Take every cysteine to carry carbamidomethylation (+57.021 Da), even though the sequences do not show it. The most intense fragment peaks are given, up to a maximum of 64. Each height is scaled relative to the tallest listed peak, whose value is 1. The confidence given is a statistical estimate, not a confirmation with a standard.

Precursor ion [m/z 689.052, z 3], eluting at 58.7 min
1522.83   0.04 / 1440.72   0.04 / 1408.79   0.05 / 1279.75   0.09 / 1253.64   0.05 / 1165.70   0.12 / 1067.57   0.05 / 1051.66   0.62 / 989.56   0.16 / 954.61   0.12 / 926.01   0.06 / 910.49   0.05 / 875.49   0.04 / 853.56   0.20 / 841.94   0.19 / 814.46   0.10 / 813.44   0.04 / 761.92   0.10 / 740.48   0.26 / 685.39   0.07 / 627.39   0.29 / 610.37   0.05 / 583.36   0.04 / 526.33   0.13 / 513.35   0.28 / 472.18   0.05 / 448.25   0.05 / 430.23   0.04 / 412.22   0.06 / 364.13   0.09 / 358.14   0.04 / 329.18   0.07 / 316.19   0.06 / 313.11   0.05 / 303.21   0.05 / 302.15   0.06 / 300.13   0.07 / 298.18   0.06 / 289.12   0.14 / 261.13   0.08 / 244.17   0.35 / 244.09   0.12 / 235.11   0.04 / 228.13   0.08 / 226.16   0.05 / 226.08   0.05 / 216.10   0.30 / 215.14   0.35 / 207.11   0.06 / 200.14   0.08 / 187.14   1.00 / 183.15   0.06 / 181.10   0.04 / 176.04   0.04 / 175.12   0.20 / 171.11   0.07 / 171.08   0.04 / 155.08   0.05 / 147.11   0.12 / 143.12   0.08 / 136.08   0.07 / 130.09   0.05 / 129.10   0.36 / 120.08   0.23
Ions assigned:
mz,ion
175.12,y1
187.14,a2
200.14,y3-NH3²⁺
215.14,b2
216.10,internal TN
226.08,internal NE-H2O
228.13,internal NI
244.09,internal NE
298.18,b3-H2O
303.21,y2
316.19,b3
329.18,internal LTN
358.14,internal NEN
412.22,b4-H2O
430.23,b4
472.18,internal NENN
513.35,y4
526.33,y9²⁺
583.36,y10²⁺
610.37,y5-NH3
627.39,y5
740.48,y6
761.92,y13²⁺
853.56,y7
875.49,y15²⁺
926.01,y16²⁺
954.61,y8
1051.66,y9
1165.70,y10
1279.75,y11
1408.79,y12
1522.83,y13
Call: TLTNINENNPTLLNPIKR - 99%
Modified residues: none
Share of listed intensity explained: 63%
From protein: NADH-ubiquinone oxidoreductase chain 5 (MT-ND5, P03915)
Location: 439-456
Protein's organism: Homo sapiens
Observed mass: 2064.134 Da
Residues whose order the peaks leave open: T1-L2, P15-I16

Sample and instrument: The sample was sourced from Homo sapiens. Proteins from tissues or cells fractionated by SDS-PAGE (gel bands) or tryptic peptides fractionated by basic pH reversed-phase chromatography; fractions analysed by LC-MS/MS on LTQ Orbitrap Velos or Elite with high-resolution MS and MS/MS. Conditions of this sample: clinical group: histologically normal; time: fetal; material: gut; extract: basic reversed-phase peptide fractionation; method: basic reversed-phase fractionation, LTQ Orbitrap Elite; fraction: 19. Fragmentation type: HCD.